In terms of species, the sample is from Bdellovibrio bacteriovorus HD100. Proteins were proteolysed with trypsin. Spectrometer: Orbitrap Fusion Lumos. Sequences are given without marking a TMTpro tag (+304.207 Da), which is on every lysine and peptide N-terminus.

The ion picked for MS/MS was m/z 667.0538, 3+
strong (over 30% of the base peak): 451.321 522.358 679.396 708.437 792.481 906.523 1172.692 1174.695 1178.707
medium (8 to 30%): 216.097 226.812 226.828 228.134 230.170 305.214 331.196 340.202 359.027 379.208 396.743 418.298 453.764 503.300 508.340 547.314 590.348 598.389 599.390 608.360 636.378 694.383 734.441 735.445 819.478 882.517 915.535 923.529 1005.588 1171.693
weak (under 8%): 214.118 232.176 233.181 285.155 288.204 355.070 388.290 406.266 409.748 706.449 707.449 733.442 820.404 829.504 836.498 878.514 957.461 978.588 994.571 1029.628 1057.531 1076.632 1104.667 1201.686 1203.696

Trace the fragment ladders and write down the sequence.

The neutral mass of the precursor (m/z 667.0538, 3+) is 1998.140 Da.

The y ions, taken from the C-terminus, build up from water plus a proton (19.018):
y1 451.321: +432.303 = K(+304.21)
y2 522.358: +71.037 = A
y3 708.437: +186.079 = W
y4 836.498: +128.061 = Q
y5 923.529: +87.031 = S
y6 994.571: +71.042 = A
Remainder from the last y ion to MH+: 1004.58 = a gap that this step does not resolve

From a start of one proton (1.007), the b ions read from the N-terminal end:
b1 406.266: +405.259 = T with the terminal +304.21
b3 608.360: +202.094 = a mass that would fit A + M, or C + V, or T + T
b4 679.396: +71.036 = A
b5 792.481: +113.085 = L/I
b6 906.523: +114.042 = N
b7 1005.588: +99.065 = V
b8 1076.632: +71.044 = A

Result: T[202.094]ALNVASQWAK, incomplete where a mass is shown. Mass does not tell L from I, so L stands for either.

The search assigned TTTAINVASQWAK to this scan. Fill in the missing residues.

202.094: TT, 202.095 by calculation
Its calculated mass is 1998.140 Da, and the precursor gives 1998.140.

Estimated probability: 99%
Assignments:
451.321  y1
522.358  y2
708.437  y3
836.498  y4
923.529  y5
994.571  y6
406.266  b1
608.360  b3
679.396  b4
792.481  b5
906.523  b6
1005.588  b7
1076.632  b8
819.478  y4-NH3
590.348  b3-H2O
214.118  internal-NV
216.097  internal-SQ
228.134  internal-IN
285.155  internal-NVA
305.214  cleaved tag